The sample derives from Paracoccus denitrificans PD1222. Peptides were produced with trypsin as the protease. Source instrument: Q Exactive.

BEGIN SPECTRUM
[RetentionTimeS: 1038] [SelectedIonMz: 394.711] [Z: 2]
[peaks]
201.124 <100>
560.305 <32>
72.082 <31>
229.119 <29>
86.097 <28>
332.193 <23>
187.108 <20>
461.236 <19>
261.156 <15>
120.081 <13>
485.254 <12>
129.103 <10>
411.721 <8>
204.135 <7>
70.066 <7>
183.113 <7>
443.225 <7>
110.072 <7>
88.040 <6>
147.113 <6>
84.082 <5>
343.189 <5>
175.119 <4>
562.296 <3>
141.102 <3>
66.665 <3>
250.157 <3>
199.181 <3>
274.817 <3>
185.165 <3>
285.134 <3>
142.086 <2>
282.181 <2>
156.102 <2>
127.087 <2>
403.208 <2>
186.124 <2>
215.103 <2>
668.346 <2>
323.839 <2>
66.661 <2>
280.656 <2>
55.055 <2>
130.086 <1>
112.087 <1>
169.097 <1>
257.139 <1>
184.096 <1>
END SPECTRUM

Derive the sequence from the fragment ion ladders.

The precursor at m/z 394.711, charge 2+, has a neutral mass of 787.407 Da.

y series, C-terminal end first, starting from the mass of water plus a proton (19.018):
y1 147.113: +128.095 = K
y2 204.135: +57.022 = G
y3 261.156: +57.021 = G
y4 332.193: +71.037 = A
y5 461.236: +129.043 = E
y6 560.305: +99.069 = V
Between the last y ion and the whole peptide (MH+): 228.11 = a gap that may be D + L/I, or E + V, or M + P (this step gives no order)

The steps fix [228.11 Da]VEAGGK, where a mass stands for residues that they leave open.

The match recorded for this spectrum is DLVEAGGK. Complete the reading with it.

DL accounts for the 228.11 gap (calc. 228.111).
Peptide mass: 787.408 Da (calculated).

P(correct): 99%
Fragment ions: {"a2": 201.124, "y6": 560.305, "immonium V": 72.082, "b2": 229.119, "immonium L/I": 86.097, "y4": 332.193, "y2-17": 187.108, "y5": 461.236, "y3": 261.156, "y1-18": 129.103, "y2": 204.135, "y5-18": 443.225, "a1": 88.040, "y1": 147.113, "immonium K-17": 84.082, "y2-18": 186.124, "y6^2": 280.656, "y1-17": 130.086}